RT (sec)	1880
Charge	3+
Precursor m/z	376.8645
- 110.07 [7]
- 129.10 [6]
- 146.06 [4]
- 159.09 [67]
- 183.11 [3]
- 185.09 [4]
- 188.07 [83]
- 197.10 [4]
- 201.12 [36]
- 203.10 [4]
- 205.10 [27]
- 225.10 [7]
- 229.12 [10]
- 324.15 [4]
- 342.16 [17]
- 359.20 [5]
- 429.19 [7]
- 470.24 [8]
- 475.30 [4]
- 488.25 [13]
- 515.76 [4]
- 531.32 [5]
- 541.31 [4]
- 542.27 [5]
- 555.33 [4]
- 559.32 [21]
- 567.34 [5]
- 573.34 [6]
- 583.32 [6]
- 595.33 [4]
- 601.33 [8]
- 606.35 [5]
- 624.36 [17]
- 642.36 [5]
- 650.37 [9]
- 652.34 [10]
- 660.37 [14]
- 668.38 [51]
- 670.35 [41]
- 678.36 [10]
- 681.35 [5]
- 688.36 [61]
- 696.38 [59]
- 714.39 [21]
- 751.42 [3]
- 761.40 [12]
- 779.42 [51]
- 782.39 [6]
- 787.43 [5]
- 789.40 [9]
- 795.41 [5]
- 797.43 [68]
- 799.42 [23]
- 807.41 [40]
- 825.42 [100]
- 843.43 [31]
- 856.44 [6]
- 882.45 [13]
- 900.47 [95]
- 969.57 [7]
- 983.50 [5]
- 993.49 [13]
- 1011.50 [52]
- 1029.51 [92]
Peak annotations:
205.10: y1
342.16: y2
429.19: y3
542.27: y4
799.42: y6
900.47: y7
1029.51: y8
229.12: b2
787.43: b7
324.15: y2-H2O
681.35: y5-NH3
782.39: y6-NH3
1011.50: y8-H2O
201.12: a2
359.20: internal TTR
488.25: internal ETTR
110.07: imm. H
159.09: imm. W
Putative peptide: VETTRISHW
ID confidence: near certain
PTMs: none
Molecular formula: C50H77N15O15
Mass error: -0.6 ppm
Bonds covered: 7 of 8
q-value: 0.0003
Measured neutral mass: 1127.572 Da
Residues the ladder does not order: T4-R5

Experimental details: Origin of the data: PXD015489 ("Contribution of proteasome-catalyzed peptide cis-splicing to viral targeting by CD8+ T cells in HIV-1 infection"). The origin of the sample is Homo sapiens. The sample: strain: C8166; material: T cell line cells; treatment: uninfected; extract: HLA class I-bound peptides (W6/32 immunoprecipitation). Digestion protocol: none (no protease). Instrument = Orbitrap Fusion Lumos.